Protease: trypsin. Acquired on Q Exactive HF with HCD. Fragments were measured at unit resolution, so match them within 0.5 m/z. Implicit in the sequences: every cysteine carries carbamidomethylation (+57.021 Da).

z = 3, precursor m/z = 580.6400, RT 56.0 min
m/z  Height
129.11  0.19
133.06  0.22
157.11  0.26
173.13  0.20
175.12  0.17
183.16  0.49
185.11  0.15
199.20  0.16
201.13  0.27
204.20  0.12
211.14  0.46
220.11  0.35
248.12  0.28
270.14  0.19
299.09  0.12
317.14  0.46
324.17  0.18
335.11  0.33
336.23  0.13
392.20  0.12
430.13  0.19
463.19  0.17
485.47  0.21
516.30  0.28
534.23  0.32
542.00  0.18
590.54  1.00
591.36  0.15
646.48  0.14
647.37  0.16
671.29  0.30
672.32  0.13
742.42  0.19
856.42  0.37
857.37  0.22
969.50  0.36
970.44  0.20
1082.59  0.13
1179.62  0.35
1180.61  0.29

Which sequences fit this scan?
CSSLLPLLNAHAATSGK
ID confidence: 0.99

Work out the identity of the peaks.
{"y1-H2O": 129.11, "a1": 133.06, "y2": 204.20, "a2": 220.11, "b2": 248.12, "b3-H2O": 317.14, "y10^3+": 324.17, "b3": 335.11, "y4": 392.20, "b4-H2O": 430.13, "y5": 463.19, "y10^2+": 485.47, "y6-H2O": 516.30, "y6": 534.23, "y11^2+": 542.00, "y12^2+": 590.54, "y13^2+": 647.37, "y7": 671.29, "y7 13C": 672.32, "y8": 742.42, "y9": 856.42, "y9 13C": 857.37, "y10": 969.50, "y10 13C": 970.44, "y11": 1082.59, "y12": 1179.62, "y12 13C": 1180.61}

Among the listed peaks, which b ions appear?
b2 and b3.